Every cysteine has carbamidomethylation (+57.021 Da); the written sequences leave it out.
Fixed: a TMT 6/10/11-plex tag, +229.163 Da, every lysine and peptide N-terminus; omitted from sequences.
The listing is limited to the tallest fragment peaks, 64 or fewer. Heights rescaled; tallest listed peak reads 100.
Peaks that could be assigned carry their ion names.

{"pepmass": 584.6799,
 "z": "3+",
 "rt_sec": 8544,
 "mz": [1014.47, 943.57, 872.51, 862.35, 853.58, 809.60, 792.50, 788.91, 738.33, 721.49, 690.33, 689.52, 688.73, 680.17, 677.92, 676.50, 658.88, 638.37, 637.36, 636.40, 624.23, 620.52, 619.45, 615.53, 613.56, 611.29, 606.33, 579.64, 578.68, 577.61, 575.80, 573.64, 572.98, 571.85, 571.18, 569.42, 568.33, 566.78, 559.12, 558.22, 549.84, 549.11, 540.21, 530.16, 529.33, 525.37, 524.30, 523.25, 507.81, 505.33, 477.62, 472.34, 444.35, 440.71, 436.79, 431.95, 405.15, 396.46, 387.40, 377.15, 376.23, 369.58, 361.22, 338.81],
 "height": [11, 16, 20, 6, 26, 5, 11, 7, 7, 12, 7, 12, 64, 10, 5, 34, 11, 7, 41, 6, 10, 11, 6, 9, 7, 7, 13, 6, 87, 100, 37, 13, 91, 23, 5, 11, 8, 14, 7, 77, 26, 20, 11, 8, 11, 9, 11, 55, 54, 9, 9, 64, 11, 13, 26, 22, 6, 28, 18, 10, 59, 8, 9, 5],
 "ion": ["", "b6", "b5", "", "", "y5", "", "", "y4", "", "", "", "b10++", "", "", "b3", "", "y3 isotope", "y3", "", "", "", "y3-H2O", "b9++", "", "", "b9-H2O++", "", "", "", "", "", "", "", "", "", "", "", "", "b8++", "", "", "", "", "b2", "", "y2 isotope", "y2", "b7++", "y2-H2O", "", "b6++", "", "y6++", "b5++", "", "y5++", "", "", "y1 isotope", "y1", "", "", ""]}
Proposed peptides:
* WIFPVAATNFK (confidence 0.99)
PTMs: only the fixed ones
Chemical formula: C81[13C]8H132N16[15N]2O18
Explained intensity: 45%
Backbone bonds with an ion: 8 of 10
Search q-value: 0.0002

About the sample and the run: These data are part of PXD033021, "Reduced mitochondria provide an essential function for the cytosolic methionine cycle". The material is from Paratrimastix pyriformis. Experimental condition: material: cells; tmt channels: differential centrifugation subcellular fractions (LOPIT). The peptides result from digestion with trypsin. Acquisition details: instrument Orbitrap Fusion, fragmentation CID. Fragment m/z values are accurate only to about 0.5.